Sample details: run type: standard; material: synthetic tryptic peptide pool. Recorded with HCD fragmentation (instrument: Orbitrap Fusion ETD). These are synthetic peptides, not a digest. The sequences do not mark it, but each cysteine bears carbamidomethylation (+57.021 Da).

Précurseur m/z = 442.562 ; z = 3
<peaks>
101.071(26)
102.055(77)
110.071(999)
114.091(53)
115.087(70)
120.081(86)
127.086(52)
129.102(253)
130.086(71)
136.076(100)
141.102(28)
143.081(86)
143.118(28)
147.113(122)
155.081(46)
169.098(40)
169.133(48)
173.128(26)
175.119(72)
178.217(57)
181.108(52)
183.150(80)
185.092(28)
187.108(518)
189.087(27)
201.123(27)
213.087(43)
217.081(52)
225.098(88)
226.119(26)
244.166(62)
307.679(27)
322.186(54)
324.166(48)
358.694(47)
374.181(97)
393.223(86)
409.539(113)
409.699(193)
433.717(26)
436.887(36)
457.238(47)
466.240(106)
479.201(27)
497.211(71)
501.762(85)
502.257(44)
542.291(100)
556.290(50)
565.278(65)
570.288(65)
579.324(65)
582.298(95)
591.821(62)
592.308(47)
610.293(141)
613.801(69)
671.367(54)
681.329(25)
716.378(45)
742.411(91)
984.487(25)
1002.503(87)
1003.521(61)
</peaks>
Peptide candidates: {"HSASNLHALAHPA": "99%"}
Monoisotopic mass: 1324.6636 Da | Share of listed intensity explained: 58% | Specificity: one end was not made by the enzyme
Fragment annotation: 110.071: immonium H, 169.098: y2-H2O, 187.108: y2, 225.098: b2, 322.186: internal-LHA, 324.166: y3, 358.694: y7^2+, 374.181: b7^2+, 393.223: internal-HALA, 409.699: b8^2+, 436.887: prec-NH3^3+, 457.238: b9-H2O^2+, 466.240: b9^2+, 479.201: b5-H2O, 497.211: b5, 501.762: b10^2+, 502.257: b10^2+ isotope, 542.291: y11-H2O^2+, 570.288: b11^2+, 579.324: y6, 582.298: a6, 610.293: b6, 716.378: y7, 984.487: b10-H2O, 1002.503: b10, 1003.521: b10 isotope